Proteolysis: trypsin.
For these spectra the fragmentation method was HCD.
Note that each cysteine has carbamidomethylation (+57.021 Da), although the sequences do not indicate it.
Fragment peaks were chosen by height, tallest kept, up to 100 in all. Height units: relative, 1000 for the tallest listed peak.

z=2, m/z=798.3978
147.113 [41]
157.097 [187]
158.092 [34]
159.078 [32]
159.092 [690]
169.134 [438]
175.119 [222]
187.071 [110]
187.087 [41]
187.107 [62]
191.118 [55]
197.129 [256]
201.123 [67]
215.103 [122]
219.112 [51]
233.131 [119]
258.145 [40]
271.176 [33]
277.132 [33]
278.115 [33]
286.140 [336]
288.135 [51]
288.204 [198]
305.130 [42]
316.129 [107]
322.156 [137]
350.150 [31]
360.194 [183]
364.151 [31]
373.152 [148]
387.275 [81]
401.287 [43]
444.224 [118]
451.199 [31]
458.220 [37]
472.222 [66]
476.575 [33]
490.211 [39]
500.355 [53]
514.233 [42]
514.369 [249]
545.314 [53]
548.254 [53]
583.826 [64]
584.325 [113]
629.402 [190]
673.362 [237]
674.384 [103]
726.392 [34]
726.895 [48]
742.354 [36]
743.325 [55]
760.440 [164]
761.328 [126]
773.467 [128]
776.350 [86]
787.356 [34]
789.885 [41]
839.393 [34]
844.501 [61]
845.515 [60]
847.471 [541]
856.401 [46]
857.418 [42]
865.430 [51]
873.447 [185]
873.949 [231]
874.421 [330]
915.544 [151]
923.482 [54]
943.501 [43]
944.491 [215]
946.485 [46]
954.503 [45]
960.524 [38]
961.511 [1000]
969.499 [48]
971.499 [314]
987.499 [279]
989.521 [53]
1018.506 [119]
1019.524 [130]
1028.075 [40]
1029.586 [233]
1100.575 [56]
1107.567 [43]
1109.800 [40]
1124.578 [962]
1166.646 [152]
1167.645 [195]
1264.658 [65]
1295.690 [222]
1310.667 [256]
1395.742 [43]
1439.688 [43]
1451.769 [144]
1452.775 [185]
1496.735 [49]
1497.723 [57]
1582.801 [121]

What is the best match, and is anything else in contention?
{"VGEWYNSMDLLLR": "99%"}

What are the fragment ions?
175.119: y(1)
288.204: y(2)
401.287: y(3)
514.369: y(4)
629.402: y(5)
760.440: y(6)
847.471: y(7)
961.511: y(8)
1124.578: y(9)
1310.667: y(10)
1439.688: y(11)
1496.735: y(12)
157.097: b(2)
286.140: b(3)
472.222: b(4)
158.092: y(1)-NH3
271.176: y(2)-NH3
943.501: y(8)-H2O
944.491: y(8)-NH3
1107.567: y(9)-NH3
258.145: a(3)
444.224: a(4)
789.885: p-NH3(2+)
159.078: internal GE-CO
187.071: internal GE
278.115: internal YN
288.135: internal EW-CO
316.129: internal EW
322.156: internal WY-CO
350.150: internal WY
373.152: internal GEW
159.092: imm W

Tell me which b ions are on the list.
b2, b3 and b4.

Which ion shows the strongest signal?
What appears at m/z 961.511 is y(8), namely the last 8 residues (NSMDLLLR), charge 1+.

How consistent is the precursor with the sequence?
Taking 798.3980 as the calculated m/z, the error equals -0.2 ppm.